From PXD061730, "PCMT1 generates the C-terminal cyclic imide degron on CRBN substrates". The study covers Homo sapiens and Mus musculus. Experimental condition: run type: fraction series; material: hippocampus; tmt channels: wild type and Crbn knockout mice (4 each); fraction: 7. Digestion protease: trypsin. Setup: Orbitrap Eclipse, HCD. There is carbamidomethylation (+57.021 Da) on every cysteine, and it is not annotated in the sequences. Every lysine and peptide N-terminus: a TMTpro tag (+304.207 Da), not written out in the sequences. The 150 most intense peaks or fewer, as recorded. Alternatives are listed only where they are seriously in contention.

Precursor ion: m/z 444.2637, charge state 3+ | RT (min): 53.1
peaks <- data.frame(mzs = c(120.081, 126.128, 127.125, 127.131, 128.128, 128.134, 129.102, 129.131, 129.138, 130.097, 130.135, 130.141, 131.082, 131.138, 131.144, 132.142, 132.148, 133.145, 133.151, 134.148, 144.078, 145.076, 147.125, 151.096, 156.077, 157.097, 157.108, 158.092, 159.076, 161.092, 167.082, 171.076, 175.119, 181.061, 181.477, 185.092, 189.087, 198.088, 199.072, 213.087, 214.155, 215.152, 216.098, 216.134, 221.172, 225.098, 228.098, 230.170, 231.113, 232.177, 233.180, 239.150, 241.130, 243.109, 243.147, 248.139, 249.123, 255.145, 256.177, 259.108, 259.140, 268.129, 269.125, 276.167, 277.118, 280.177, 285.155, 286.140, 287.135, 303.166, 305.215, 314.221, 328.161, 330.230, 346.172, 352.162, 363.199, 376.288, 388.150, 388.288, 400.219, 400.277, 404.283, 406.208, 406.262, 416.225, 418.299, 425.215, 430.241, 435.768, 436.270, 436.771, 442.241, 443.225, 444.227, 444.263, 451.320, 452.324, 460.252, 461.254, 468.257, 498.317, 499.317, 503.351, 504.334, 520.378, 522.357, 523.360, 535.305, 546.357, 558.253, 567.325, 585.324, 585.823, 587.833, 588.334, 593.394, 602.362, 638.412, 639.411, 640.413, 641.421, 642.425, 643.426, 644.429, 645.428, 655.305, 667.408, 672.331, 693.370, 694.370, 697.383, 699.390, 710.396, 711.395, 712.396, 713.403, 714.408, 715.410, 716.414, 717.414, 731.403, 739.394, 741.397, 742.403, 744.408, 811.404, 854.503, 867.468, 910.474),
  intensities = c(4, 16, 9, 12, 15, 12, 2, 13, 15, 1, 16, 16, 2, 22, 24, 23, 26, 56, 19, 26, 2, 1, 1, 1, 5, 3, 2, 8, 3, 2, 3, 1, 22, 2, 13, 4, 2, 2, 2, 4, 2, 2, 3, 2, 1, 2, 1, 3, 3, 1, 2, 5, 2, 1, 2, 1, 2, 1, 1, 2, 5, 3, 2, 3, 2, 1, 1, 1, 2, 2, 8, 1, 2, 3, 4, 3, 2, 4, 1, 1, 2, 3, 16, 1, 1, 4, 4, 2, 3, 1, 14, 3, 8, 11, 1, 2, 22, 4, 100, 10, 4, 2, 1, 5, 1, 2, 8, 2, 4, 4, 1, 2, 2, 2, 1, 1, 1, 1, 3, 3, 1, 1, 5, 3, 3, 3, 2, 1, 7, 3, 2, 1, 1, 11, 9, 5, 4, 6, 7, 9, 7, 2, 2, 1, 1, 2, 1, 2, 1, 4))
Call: VVRPDPSTR
Reliability: confident
Molecular formula: C51[13C]7H100N16[15N]2O17; Mass error: +0.2 ppm; From protein: Rho GTPase-activating protein 23 (Arhgap23, Q69ZH9); Residues: 466-474; Residues whose order the peaks leave open: P4-D5
Identified fragments:
tag reporter: 126.128
tag reporter: 127.125
tag reporter: 127.131
tag reporter: 128.128
tag reporter: 128.134
tag reporter: 129.131
tag reporter: 129.138
tag reporter: 130.135
tag reporter: 130.141
tag reporter: 131.138
tag reporter: 131.144
tag reporter: 132.142
tag reporter: 132.148
tag reporter: 133.145
tag reporter: 133.151
tag reporter: 134.148
int(PS-CO): 157.097
y1-H2O: 157.108
y1-NH3: 158.092
int(ST-CO): 161.092
int(PS-H2O): 167.082
int(ST-H2O): 171.076
y1: 175.119
int(PS): 185.092
int(ST): 189.087
int(PD): 213.087
int(VR): 256.177
y2-NH3: 259.140
int(PST-H2O): 268.129
y2: 276.167
int(PST): 286.140
intact tag: 305.215
b3^2: 330.230
y3-NH3: 346.172
y3: 363.199
a1: 376.288
b1: 404.283
y7-NH3^2: 406.208
b5^2: 436.270
b5^2+i: 436.771
y4-H2O: 442.241
precursor^3: 444.263
y4: 460.252
y4+i: 461.254
int(VRPD): 468.257
b2: 503.351
y5-NH3: 558.253
b3-NH3: 642.425
b3-NH3+i: 643.426
y6-NH3: 655.305
y6: 672.331
y7-NH3: 811.404
b5-NH3: 854.503
y8-NH3: 910.474